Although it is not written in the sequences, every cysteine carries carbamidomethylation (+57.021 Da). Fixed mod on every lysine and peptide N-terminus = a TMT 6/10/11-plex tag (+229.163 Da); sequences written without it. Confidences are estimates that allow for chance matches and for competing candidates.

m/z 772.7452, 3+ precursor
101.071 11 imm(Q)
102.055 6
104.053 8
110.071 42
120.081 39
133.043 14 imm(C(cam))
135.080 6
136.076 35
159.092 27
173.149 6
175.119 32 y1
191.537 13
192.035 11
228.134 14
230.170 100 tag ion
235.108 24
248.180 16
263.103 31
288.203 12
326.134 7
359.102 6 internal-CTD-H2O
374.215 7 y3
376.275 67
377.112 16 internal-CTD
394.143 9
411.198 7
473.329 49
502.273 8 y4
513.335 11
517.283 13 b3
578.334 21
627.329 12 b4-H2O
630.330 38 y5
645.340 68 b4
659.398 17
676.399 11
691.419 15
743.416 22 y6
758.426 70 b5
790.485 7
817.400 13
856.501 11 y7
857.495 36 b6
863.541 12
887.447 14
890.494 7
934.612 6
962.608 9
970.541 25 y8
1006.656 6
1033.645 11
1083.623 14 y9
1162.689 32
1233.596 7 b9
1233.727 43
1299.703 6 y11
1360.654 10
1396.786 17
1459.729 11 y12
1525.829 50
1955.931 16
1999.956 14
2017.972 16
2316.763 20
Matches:
1. DATQLVCTDLNLLQQQAR [0.99]
Modified residues: only the fixed ones
Precursor mass error: +1.4 ppm
Backbone bonds with an ion: 13 of 17
Protein: Ectopic P granules protein 5 homolog (EPG5, Q9HCE0)
Protein positions: 1532-1549
Protein's organism: Homo sapiens
Observed mass: 2315.214 Da

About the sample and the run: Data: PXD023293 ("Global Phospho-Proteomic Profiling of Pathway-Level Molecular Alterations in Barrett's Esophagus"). The sample analysed here came from Homo sapiens. Sample details: material: esophageal biopsy; multiplexed: Barrett's esophagus, paired adjacent normal and non-Barrett's control biopsies. Peptides were generated by digestion with trypsin. The experiment used Q Exactive HF-X as its mass spectrometer. The software merged each recognised isotope cluster into one peak at charge 1.